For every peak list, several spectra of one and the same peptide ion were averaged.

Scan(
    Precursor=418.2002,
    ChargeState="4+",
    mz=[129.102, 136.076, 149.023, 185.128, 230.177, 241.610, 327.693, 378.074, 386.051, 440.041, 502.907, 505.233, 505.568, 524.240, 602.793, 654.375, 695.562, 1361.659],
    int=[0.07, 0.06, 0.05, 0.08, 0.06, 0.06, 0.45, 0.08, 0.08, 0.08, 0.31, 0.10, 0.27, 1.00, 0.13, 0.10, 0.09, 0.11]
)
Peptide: VGYM(+15.99)H(+15.99)W(+15.99)YQQKPGK, 35%; VGYM(+15.99)HW(+15.99)YQQKP(+15.99)GK, 15%; VGYM(+15.99)H(+15.99)WYQQKP(+15.99)GK, 10%
The peaks do not settle the modification site.
Fragment assignments (top candidate): 505.233 (y11(3+)), 524.240 (y12(3+)), 129.102 (a2), 136.076 (imm Y)

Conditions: The spectra were recorded with HCD fragmentation.